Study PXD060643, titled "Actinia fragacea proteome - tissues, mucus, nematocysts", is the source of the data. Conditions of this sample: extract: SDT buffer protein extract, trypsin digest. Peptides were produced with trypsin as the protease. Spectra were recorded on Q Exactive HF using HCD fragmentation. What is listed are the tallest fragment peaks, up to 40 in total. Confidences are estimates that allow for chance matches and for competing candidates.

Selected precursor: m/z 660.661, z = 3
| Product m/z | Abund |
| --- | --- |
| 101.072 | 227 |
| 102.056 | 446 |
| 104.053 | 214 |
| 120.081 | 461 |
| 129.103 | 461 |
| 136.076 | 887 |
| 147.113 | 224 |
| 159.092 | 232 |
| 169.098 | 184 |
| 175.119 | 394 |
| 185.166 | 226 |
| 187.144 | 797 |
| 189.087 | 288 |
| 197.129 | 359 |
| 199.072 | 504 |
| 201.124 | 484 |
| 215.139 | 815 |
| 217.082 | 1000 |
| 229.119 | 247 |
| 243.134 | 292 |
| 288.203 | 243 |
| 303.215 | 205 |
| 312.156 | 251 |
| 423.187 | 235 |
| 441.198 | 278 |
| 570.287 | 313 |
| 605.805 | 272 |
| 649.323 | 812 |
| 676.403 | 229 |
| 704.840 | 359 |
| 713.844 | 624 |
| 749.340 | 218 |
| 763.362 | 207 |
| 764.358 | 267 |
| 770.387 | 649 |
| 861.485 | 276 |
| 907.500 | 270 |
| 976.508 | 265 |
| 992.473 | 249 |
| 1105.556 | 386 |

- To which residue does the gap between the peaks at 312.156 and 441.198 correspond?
  Taking the difference yields 129.042, in agreement with glutamate (E), residue mass 129.043.

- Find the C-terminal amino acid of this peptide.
  R (arginine).

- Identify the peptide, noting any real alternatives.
  [Gln->pyro-Glu]-QISELESAYDTAEKEKR (0.99)

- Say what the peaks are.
  175.119 [y1 +R] | 303.215 [y2 +K] | 861.485 [y7] | 976.508 [y8 +D] | 570.287 [y9++ +Y] | 605.805 [y10++ +A] | 649.323 [y11++ +S] | 713.844 [y12++ +E] | 770.387 [y13++ +L] | 312.156 [b3 +[Gln->pyro-Glu]-QIS] | 441.198 [b4 +E] | 704.840 [y12-H2O++] | 423.187 [b4-H2O] | 197.129 [a2] | 189.087 [int(SE-CO)] | 199.072 [int(SE-H2O)] | 201.124 [int(IS)] | 215.139 [int(EL-CO)] | 217.082 [int(SE)] | 243.134 [int(EL)] | 101.072 [immonium Q] | 102.056 [immonium E] | 136.076 [immonium Y]

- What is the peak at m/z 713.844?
  m/z: 713.844 | Ion: y12++ | Description: the last 12 residues (ESAYDTAEKEKR), charge 2+

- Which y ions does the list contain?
  y1, y2, y7, y8, y9, y10, y11, y12 and y13.